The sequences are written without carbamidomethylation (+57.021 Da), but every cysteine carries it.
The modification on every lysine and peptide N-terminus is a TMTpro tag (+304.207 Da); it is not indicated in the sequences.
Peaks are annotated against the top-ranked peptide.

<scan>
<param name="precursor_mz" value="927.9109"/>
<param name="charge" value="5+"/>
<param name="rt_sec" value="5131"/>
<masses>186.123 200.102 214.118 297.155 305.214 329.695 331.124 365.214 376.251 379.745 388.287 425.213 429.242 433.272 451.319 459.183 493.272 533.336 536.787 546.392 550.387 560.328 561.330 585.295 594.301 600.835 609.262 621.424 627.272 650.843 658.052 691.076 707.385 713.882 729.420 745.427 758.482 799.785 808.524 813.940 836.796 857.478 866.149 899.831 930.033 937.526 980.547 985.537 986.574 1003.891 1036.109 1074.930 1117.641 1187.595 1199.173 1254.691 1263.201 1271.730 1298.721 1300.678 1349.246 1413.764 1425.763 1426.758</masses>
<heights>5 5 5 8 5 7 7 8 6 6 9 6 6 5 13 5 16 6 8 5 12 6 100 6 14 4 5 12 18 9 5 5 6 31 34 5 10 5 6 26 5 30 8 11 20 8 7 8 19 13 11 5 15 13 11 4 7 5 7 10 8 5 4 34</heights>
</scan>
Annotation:
451.319	y1+
550.387	y2+
621.424	y3+
758.482	y4+
379.745	y4++
600.835	y9++
1426.758	y11+
713.882	y11++
930.033	y12++
986.574	y13++
658.052	y13+++
1036.109	y14++
691.076	y14+++
1117.641	y15++
745.427	y15+++
1199.173	y16++
799.785	y16+++
1263.201	y17++
1298.721	y18++
866.149	y18+++
1349.246	y19++
899.831	y19+++
937.526	y20+++
1003.891	y22+++
1074.930	y24+++
376.251	b1+
433.272	b2+
561.330	b3+
729.420	b5+
857.478	b6+
985.537	b7+
1187.595	b9+
1300.678	b10+
1413.764	b11+
1254.691	y17-NH3++
533.336	a3+
186.123	int NV-CO
200.102	int AQ
214.118	int NV
297.155	int QPA
331.124	int QSD
425.213	int QPAQ
459.183	int QQSD
546.392	int LK
627.272	int PAQQSD
808.524	int YVLK
305.214	intact tag
Putative peptide: AGQPAQQSDLINVAQLTAQYYVLKPEAGNAEHAVK [99%]
Modifications: only the fixed ones
Molecular formula: C188[13C]21H335N49[15N]6O62
Calculated mass: 4634.5278 Da
Precursor error: -2.1 ppm
Precursor neutral mass: 4634.518 Da

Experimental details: Enzyme used for proteolysis: trypsin. Instrument | Orbitrap Fusion Lumos.